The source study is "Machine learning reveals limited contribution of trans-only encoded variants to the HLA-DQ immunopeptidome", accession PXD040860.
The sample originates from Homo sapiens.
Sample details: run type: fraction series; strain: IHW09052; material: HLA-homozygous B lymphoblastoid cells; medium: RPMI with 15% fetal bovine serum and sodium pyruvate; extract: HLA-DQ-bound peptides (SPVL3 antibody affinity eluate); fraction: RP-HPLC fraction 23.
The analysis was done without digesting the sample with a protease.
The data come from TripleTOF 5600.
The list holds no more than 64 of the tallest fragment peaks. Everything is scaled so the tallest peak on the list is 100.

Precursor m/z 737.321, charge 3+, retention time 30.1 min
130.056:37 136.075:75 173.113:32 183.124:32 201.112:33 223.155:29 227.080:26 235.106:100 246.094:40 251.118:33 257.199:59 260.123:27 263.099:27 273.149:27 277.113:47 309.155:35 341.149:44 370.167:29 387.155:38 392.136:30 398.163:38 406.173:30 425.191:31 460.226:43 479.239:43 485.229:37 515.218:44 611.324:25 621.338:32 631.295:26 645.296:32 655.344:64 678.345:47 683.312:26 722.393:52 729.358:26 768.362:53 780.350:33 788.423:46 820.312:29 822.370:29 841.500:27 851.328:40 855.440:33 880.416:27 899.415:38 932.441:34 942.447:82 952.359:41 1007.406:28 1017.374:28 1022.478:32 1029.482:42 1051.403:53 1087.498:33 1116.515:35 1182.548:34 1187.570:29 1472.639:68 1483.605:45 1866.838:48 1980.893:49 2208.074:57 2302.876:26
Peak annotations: {"398.163": "y3", "942.447": "y8", "1029.482": "y9", "1116.515": "y10", "263.099": "b2", "851.328": "b7", "235.106": "a2", "136.075": "imm Y"}
Assignment: DFEQEMATAASSSSLEKSYE
Conf.: 0.90
Modified residues: none
Molecular formula: C92H140N22O39S
Bond coverage: 6 of 19
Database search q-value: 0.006
Order not shown by the fragments: D1-F2, E3-A7, T8-A10, S13-K17, S18-E20